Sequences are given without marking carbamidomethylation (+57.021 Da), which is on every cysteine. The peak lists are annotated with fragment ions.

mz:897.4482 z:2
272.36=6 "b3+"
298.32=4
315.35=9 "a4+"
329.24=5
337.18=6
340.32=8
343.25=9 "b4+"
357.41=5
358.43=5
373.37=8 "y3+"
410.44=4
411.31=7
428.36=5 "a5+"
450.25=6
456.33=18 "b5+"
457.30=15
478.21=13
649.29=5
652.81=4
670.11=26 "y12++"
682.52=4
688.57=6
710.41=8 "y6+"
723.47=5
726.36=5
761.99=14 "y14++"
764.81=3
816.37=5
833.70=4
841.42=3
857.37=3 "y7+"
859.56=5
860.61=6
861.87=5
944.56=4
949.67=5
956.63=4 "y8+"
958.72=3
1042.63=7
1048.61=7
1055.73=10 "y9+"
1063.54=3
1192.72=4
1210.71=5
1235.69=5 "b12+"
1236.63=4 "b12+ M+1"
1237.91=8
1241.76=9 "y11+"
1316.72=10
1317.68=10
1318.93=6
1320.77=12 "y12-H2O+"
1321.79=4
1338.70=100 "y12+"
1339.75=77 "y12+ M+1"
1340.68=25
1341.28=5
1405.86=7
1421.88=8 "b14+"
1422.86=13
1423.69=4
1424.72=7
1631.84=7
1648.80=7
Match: VGDAIPSVVVFEGEPEK with a sodium ion in place of a proton (+21.982 Da) (unlocalised) (very likely)
Neutral mass: 1792.882 Da

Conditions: The sample was taken from Sus scrofa domesticus. Recorded for this sample: strain: Pietrain; material: ejaculated spermatozoa; health: mature fertile; fraction: gel band 17; extract: SDS extraction, SDS-PAGE in-gel tryptic digest. Proteolysis: trypsin. Fragmentation was carried out by CID, with LTQ Orbitrap Velos as the instrument. Fragments were measured at unit resolution, so match them within 0.5 m/z.